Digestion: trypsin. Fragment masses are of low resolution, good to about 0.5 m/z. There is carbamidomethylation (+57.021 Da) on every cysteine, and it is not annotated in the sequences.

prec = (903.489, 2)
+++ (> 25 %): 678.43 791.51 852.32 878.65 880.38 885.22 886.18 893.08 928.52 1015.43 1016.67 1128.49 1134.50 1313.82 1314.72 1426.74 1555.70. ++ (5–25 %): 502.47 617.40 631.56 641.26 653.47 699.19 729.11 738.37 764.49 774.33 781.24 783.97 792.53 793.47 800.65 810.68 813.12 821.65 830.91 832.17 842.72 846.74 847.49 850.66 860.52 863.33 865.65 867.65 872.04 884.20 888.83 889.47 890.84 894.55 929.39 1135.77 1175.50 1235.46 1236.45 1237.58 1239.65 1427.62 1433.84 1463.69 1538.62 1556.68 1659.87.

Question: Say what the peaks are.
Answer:
  502.47 y4
  631.56 y5 +E
  928.52 y8 +PAE
  1015.43 y9 +S
  1128.49 y10 +I
  1313.82 y12 +GQ
  1426.74 y13 +L
  1555.70 y14 +E
  678.43 b6
  791.51 b7 +I
  878.65 b8 +S
  1175.50 b11 +PAE
  1433.84 b13 +EE
  1659.87 b15 +LL
  1239.65 y11-NH3
  860.52 b8-H2O
  894.55 p-H2O(2+)
  792.53 b7+i
  929.39 y8+i
  1314.72 y12+i
  1427.62 y13+i
  1556.68 y14+i

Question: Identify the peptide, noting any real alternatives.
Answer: IHELGQISPAEEELLK
Chance of being right: 0.99

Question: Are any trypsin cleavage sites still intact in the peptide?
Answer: Missed cleavages: none.